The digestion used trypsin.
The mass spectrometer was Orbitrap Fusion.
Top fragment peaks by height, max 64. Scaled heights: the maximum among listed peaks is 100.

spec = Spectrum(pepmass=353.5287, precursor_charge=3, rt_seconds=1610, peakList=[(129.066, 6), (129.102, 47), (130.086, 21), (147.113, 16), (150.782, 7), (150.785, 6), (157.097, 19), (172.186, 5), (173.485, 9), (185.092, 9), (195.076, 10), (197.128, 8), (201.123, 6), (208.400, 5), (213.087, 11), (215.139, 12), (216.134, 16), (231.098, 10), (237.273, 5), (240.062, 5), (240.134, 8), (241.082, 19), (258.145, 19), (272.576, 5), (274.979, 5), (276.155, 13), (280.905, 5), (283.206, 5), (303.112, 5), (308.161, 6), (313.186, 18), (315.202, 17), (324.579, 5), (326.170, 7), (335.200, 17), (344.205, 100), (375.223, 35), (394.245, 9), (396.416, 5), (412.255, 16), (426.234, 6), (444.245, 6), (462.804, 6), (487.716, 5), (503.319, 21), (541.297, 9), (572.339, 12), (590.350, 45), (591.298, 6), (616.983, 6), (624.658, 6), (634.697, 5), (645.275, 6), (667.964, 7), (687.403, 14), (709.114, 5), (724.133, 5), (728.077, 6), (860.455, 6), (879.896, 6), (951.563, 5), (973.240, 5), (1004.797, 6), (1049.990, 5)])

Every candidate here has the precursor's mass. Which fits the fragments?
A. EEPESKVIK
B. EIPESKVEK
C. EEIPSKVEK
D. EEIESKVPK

C, peptide EEIPSKVEK. Matched b and y fragment ions: 1 for A, 5 for B, 7 for C and 3 for D.

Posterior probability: 99%
Ions assigned:
344.205 → y(6)++
129.102 → y(1)-H2O
590.350 → y(5)
375.223 → y(3)
130.086 → y(1)-NH3
503.319 → y(4)
258.145 → y(2)-H2O
157.097 → int. PS-CO
241.082 → b(2)-H2O
313.186 → int. PSK
315.202 → int. SKV
335.200 → y(6)-H2O++
147.113 → y(1)
412.255 → int. PSKV
216.134 → int. SK
687.403 → y(6)
276.155 → y(2)
572.339 → y(5)-H2O
231.098 → a(2)
541.297 → int. PSKVE
185.092 → int. PS
444.245 → int. SKVE